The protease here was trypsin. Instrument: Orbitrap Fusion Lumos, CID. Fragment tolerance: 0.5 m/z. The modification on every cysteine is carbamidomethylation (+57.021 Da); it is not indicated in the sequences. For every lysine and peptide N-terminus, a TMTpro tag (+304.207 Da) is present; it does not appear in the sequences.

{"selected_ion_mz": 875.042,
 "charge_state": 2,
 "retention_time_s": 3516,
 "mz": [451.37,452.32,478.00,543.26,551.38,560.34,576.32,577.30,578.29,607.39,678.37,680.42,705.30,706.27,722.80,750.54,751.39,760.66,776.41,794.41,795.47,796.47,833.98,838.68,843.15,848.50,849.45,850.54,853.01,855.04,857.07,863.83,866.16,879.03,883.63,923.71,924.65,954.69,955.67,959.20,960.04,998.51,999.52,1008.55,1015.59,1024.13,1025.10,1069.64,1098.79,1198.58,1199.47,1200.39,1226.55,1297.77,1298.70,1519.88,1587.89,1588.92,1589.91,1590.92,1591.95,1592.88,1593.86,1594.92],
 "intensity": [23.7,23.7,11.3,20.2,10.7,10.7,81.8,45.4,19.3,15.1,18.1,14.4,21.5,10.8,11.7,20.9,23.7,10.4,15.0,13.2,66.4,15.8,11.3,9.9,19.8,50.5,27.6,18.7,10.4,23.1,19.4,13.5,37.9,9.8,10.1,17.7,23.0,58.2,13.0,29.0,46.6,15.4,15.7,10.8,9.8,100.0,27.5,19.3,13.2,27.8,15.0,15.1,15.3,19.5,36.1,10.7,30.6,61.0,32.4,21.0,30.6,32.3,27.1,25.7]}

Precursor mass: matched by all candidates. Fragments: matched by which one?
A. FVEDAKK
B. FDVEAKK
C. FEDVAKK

A. Count the b and y ions that match: 12 for A, 8 for B and 8 for C.

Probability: 98%
Assignments: 451.37 is y_1, 452.32 is b_1, 551.38 is b_2, 680.42 is b_3, 795.47 is b_4, 796.47 is b_4 iso1, 848.50 is b_5-H2O, 849.45 is b_5-H2O iso1, 866.16 is precursor-H2O 2+, 883.63 is y_2, 954.69 is y_3, 955.67 is y_3 iso1, 1069.64 is y_4, 1297.77 is y_6, 1298.70 is b_6